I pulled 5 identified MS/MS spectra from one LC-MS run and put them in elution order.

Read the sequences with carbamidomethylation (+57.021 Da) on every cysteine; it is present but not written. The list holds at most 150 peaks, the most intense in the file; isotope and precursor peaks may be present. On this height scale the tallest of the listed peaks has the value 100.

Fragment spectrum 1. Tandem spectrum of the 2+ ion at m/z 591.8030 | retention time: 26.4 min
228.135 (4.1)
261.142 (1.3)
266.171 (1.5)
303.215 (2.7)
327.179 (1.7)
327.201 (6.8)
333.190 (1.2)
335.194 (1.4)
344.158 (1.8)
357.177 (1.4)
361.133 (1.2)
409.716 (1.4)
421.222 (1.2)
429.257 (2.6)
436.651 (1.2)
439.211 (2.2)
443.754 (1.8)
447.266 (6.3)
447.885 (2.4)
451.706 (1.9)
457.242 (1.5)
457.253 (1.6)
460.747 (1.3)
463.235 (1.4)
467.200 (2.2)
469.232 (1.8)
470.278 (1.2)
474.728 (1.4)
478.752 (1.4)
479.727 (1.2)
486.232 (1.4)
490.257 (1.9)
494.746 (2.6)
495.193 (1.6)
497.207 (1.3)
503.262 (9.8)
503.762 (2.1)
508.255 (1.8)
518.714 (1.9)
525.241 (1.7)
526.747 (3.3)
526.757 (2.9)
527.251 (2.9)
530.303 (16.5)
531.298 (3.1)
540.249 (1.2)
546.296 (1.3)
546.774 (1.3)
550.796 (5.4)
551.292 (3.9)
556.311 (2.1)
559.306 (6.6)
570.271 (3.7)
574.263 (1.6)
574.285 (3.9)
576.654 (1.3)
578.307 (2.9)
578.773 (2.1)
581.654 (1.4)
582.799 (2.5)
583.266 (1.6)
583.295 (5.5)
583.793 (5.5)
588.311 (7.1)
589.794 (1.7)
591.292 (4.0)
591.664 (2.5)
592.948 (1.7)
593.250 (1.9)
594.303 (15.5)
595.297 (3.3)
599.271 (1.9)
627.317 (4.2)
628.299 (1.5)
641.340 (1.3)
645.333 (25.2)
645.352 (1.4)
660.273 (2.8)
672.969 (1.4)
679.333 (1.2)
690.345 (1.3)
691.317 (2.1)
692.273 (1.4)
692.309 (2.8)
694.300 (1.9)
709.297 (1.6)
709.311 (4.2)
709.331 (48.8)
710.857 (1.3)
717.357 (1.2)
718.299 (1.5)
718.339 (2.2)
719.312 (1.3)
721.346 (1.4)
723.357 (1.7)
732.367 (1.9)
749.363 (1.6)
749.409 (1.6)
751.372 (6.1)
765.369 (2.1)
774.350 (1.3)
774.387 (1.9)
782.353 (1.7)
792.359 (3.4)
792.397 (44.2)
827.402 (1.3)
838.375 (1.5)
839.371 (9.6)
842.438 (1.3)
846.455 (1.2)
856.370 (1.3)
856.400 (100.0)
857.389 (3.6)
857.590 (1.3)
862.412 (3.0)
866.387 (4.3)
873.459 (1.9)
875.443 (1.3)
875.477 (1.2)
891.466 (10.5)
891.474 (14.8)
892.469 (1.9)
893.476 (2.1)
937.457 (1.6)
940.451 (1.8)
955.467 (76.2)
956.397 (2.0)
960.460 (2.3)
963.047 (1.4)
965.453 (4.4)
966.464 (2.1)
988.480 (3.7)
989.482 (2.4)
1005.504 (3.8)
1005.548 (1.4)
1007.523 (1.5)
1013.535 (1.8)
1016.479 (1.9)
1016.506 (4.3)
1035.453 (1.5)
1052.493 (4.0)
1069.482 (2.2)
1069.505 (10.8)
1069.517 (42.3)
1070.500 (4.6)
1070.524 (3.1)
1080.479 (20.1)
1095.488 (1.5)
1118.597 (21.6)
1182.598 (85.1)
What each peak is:
303.215 y2+
447.266 y4+
594.303 y5+
709.331 y6+
856.400 y7+
955.467 y8+
1069.505 y9+
228.135 b2+
327.201 b3+
429.257 y4-H2O+
530.303 y5-CH4SO+
645.333 y6-CH4SO+
691.317 y6-H2O+
692.309 y6-NH3+
792.397 y7-CH4SO+
838.375 y7-H2O+
839.371 y7-NH3+
891.466 y8-CH4SO+
937.457 y8-H2O+
469.232 y8-H2O++
1052.493 y9-NH3+
526.747 y9-NH3++
457.242 b4-NH3+
719.312 b6-NH3+
582.799 precursor-H2O++
583.295 precursor-NH3++
1182.598 precursor+
527.251 y9-NH3++ isotope
583.793 precursor-NH3++ isotope
892.469 y8-CH4SO+ isotope
893.476 y8-CH4SO+ 2nd isotope
1070.500 y9+ isotope
Plausible peptides:
1. INVFDM[+15.9949]SGKR (very high)
PTMs: oxidation on M6 | Molecular formula: C50H83N15O16S | Calculated mass: 1181.5863 Da | Error: +4.4 ppm | Share of listed intensity explained: 59% | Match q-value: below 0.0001 | Neutral mass: 1181.591 Da

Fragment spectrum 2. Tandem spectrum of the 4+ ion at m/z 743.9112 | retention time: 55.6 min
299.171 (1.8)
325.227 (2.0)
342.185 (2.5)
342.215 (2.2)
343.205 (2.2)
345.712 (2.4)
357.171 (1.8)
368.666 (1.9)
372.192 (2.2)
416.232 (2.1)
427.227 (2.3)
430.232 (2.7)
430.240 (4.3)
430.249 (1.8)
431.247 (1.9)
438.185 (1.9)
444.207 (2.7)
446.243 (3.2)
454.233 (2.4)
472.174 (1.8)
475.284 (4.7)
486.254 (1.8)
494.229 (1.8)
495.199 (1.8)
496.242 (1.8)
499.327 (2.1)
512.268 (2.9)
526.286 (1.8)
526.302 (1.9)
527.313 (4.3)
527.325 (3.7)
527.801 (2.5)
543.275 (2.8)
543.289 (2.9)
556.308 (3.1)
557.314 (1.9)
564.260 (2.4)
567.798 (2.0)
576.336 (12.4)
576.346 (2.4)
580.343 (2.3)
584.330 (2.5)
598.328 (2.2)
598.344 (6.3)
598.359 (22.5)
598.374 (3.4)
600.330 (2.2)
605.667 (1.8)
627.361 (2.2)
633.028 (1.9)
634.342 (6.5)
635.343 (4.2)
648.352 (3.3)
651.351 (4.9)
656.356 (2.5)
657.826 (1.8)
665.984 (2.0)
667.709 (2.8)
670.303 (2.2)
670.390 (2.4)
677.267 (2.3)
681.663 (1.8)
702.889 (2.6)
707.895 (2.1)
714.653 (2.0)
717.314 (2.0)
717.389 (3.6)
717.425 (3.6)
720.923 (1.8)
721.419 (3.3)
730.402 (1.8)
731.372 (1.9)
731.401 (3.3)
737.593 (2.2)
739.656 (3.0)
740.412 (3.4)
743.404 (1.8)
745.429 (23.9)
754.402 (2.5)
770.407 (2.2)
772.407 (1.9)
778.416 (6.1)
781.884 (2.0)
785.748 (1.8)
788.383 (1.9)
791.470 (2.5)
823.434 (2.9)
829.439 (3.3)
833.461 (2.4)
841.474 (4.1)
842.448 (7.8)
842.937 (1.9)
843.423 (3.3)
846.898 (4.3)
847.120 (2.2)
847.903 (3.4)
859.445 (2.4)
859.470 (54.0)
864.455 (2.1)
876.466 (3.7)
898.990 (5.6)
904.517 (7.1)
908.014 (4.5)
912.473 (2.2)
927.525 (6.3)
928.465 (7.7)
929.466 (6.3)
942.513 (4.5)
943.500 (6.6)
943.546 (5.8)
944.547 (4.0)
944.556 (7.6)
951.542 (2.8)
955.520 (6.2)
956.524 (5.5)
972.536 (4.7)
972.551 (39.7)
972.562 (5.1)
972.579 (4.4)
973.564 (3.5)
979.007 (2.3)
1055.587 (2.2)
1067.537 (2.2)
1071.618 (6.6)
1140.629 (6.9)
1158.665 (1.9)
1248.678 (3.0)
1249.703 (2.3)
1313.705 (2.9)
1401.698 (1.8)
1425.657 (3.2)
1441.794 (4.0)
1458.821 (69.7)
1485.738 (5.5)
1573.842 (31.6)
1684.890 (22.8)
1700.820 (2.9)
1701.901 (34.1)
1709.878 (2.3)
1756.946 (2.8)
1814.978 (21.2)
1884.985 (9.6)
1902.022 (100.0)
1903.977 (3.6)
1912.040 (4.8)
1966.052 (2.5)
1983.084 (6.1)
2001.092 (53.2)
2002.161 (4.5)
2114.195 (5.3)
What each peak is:
475.284 y4+
576.336 y5+
904.517 y8+
1248.678 y11+
1458.821 y13+
1573.842 y14+
1701.901 y15+
1814.978 y16+
908.014 y16++
605.667 y16+++
1902.022 y17+
2001.092 y18+
667.709 y18+++
2114.195 y19+
527.313 b5+
598.359 b6+
859.470 b8+
430.240 b8++
972.551 b9+
1071.618 b10+
1158.665 b11+
1249.703 b23++
833.461 b23+++
1441.794 y13-NH3+
778.416 y14-H2O++
1684.890 y15-NH3+
842.937 y15-NH3++
898.990 y16-H2O++
1884.985 y17-NH3+
942.513 y17-H2O++
1983.084 y18-H2O+
580.343 b6-H2O+
841.474 b8-H2O+
842.448 b8-NH3+
955.520 b9-NH3+
527.801 b10-NH3++
1140.629 b11-H2O+
627.361 b12-H2O++
499.327 a5+
944.556 a9+
739.656 precursor-NH3++++
430.232 int NTIT
444.207 int SIQD
446.243 int LAFN
454.233 int IQDP
956.524 b9-NH3+ isotope
Plausible peptides:
1. KGDILAFNIVSIQDPLTDKNTITNTLK (very high)
PTMs: none | Molecular formula: C132H222N34O43 | Calculated mass: 2971.6230 Da | Error: -2.5 ppm | Share of listed intensity explained: 65% | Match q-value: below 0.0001 | Neutral mass: 2971.616 Da

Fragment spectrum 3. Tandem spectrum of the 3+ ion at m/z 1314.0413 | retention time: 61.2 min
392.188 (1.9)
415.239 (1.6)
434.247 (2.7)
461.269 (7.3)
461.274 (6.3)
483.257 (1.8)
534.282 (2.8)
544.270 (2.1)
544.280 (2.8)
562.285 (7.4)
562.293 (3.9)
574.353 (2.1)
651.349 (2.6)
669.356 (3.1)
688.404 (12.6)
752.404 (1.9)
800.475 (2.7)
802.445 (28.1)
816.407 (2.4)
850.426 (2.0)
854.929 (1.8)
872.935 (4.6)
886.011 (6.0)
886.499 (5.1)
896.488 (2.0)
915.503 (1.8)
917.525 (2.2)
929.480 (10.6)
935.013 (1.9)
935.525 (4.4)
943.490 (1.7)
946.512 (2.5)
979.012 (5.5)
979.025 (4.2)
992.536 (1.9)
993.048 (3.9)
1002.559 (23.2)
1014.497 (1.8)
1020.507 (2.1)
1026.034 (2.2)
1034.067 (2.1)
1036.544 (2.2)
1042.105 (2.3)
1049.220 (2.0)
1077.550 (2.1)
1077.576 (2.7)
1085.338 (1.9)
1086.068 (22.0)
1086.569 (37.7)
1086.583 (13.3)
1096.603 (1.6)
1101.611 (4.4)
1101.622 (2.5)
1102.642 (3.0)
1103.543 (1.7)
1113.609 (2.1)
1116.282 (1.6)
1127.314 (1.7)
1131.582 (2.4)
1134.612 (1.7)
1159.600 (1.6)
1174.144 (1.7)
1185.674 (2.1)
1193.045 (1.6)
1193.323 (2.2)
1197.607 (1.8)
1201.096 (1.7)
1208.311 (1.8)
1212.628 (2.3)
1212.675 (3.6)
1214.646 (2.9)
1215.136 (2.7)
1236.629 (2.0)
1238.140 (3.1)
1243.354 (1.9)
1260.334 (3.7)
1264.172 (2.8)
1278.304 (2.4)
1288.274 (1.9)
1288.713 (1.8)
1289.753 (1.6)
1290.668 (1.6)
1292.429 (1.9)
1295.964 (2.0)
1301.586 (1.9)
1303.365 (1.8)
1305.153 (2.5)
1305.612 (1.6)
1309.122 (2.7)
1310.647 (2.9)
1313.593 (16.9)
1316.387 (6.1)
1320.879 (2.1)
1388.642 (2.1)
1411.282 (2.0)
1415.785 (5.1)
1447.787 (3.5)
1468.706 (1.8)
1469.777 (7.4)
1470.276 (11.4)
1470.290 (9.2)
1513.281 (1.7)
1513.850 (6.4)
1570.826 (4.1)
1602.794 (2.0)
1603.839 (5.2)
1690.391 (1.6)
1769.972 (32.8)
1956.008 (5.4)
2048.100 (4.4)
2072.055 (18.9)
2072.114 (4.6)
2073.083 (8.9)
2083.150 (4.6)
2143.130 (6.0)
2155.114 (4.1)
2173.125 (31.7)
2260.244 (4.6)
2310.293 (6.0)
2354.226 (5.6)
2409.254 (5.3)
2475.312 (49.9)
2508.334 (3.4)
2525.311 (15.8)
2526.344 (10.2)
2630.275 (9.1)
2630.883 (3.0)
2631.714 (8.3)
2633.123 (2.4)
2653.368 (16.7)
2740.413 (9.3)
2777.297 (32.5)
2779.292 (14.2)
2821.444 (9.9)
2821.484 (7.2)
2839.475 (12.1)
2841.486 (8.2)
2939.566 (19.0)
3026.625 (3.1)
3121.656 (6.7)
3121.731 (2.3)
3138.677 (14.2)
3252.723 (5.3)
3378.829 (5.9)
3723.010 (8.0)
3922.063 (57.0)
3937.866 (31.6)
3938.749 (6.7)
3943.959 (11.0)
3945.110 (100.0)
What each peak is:
461.274 y4+
574.353 y5+
688.404 y6+
802.445 y7+
1002.559 y9+
1101.622 y10+
1415.785 y13+
1769.972 y17+
935.013 y18++
992.536 y19++
2083.150 y20+
2310.293 y22+
3378.829 y32+
562.285 b5+
872.935 b16++
929.480 b17++
979.012 b18++
2072.055 b19+
1036.544 b19++
1086.068 b20++
1134.612 b21++
2525.311 b24+
2653.368 b25+
2740.413 b26+
2839.475 b27+
1469.777 b28++
1513.281 b29++
3138.677 b30+
3252.723 b31+
415.239 b4-H2O+
544.280 b5-H2O+
1077.550 b20-NH3++
2409.254 b23-NH3+
2508.334 b24-NH3+
2821.444 b27-H2O+
3121.656 b30-NH3+
483.257 int PSAVQ
1086.569 b20++ isotope
1470.276 b28++ isotope
1470.290 b28++ isotope
Plausible peptides:
1. FATIEPASNVEKTEINIVDVPSAVQSVVSLNNINSLK (high)
PTMs: none | Molecular formula: C173H287N45O59 | Calculated mass: 3939.0841 Da | Error: +4.6 ppm | Share of listed intensity explained: 35% | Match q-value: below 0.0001 | Neutral mass: 3939.102 Da

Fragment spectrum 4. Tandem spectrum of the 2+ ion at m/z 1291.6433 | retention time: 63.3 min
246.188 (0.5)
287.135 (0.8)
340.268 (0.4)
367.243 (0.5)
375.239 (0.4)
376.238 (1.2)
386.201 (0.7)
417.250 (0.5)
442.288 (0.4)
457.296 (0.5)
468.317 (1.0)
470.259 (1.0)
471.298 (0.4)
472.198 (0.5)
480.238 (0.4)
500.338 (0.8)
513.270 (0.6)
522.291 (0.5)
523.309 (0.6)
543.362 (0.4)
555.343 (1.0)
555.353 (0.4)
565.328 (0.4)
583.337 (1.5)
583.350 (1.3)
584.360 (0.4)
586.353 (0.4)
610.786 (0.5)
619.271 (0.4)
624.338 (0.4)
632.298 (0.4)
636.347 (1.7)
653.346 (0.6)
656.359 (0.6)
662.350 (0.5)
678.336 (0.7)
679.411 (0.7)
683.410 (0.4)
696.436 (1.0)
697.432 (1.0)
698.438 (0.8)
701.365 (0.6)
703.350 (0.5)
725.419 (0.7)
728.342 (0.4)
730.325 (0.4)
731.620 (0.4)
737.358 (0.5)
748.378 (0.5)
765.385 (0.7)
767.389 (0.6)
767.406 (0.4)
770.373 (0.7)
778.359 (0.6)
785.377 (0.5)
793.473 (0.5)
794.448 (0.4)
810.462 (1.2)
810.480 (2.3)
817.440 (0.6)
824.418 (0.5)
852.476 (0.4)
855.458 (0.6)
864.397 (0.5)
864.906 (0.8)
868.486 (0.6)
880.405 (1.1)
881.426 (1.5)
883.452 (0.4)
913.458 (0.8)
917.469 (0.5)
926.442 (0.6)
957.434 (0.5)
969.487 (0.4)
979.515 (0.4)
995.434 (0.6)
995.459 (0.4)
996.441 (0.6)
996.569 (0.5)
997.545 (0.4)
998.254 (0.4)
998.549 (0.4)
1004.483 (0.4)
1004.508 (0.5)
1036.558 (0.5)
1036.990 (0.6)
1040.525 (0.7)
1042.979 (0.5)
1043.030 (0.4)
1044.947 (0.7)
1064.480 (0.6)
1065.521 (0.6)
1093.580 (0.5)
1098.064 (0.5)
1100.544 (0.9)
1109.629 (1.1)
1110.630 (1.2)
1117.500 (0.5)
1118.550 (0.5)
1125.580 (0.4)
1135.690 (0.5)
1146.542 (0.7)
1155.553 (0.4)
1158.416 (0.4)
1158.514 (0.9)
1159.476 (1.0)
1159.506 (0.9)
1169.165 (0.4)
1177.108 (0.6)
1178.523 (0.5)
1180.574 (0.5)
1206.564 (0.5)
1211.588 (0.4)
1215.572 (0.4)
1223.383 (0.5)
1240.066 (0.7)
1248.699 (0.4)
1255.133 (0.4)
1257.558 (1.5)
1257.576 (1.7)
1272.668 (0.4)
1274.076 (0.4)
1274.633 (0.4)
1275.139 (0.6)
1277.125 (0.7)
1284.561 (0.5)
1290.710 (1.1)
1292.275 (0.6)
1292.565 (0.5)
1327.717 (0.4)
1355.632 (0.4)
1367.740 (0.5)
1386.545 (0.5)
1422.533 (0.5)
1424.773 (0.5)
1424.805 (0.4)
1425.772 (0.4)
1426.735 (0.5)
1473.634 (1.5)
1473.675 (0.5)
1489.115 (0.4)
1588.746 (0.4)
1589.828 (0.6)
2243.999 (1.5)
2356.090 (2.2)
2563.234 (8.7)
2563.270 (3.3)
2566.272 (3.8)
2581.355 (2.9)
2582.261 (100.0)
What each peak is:
375.239 y3+
636.347 y5+
765.385 y6+
880.405 y7+
995.434 y8+
1158.514 y9+
1257.576 y10+
1473.634 y12+
1064.480 y19++
2356.090 y21+
583.350 b6+
696.436 b7+
810.480 b8+
1109.629 b11+
1424.773 b14+
748.378 y6-NH3+
565.328 b6-H2O+
979.515 b10-NH3+
555.353 a6+
2582.261 precursor+
996.441 y8+ isotope
1110.630 b11+ isotope
1425.772 b14+ isotope
Plausible peptides:
1. LLLDGALNGEISEVYDDENFVTR (high)
PTMs: none | Molecular formula: C113H176N28O41 | Calculated mass: 2581.2548 Da | Error: +6.7 ppm | Share of listed intensity explained: 57% | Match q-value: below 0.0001 | Organism: Chryseobacterium nematophagum | Neutral mass: 2581.272 Da

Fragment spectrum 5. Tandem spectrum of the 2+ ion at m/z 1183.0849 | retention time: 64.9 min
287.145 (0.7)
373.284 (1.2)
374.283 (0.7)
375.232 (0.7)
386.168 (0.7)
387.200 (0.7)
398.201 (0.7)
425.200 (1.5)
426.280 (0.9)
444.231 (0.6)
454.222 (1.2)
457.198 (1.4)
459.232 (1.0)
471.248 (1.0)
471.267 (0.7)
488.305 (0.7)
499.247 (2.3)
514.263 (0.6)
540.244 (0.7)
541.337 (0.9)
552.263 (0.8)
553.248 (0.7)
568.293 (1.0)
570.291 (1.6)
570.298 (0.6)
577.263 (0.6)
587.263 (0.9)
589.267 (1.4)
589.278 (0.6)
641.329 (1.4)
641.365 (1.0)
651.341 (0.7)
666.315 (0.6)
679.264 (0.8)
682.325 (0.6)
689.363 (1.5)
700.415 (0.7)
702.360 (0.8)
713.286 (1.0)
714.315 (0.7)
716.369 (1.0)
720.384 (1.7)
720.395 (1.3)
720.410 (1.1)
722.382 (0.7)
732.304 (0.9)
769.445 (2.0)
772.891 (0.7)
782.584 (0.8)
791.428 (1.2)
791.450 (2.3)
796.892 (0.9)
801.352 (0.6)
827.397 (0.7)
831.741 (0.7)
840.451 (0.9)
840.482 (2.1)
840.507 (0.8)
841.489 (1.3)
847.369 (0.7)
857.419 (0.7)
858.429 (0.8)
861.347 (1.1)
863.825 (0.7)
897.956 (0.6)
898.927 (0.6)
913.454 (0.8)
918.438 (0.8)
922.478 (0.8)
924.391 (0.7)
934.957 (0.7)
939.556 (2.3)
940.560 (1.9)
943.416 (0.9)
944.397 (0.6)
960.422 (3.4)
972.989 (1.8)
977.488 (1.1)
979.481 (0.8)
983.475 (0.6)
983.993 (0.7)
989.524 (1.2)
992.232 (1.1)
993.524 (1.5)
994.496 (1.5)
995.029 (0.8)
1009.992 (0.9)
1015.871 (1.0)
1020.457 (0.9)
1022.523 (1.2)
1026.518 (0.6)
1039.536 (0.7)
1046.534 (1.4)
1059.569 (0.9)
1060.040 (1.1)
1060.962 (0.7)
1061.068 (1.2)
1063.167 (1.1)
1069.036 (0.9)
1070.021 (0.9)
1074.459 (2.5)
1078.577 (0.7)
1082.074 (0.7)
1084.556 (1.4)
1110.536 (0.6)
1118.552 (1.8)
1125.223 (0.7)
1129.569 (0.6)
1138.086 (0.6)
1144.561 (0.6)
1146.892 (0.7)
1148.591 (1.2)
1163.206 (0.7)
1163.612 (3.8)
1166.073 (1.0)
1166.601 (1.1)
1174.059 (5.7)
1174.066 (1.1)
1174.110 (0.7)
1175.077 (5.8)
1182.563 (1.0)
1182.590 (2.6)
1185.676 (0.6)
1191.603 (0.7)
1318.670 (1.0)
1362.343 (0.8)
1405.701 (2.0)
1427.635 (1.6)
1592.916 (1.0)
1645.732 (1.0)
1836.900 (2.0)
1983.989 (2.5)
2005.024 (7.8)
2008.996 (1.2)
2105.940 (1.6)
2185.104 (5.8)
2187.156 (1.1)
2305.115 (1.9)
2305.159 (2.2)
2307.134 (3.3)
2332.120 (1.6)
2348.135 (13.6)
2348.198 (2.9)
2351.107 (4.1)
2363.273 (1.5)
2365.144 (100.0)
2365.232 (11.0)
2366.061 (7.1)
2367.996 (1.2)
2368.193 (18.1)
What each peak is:
373.284 y3+
488.305 y4+
720.395 y6+
791.428 y7+
922.478 y8+
993.524 y9+
1163.612 y11+
1405.701 y14+
983.475 y19++
499.247 b5+
570.291 b6+
861.347 b8+
960.422 b9+
1074.459 b10+
1645.732 b17+
2105.940 b21+
553.248 b6-NH3+
713.286 b7-NH3+
1174.066 precursor-H2O++
Plausible peptides:
1. LDGNVACMVNGAGLAMATMDIIK (high)
PTMs: only the fixed ones | Molecular formula: C98H169N27O32S4 | Calculated mass: 2364.1310 Da | Error: +10.3 ppm | Share of listed intensity explained: 9% | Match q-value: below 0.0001 | Organism: Chryseobacterium nematophagum | Neutral mass: 2364.155 Da

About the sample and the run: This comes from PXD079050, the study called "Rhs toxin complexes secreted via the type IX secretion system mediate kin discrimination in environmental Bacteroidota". Derived from Chryseobacterium nematophagum. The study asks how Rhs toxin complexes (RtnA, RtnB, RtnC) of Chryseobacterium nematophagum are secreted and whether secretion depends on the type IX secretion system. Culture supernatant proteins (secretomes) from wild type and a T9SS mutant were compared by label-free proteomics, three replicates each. The sample: material: culture supernatant (secreted proteins); genotype: wild type; time: overnight culture; extract: TCA precipitation. Enzymatic digestion was performed using trypsin. The data come from timsTOF HT.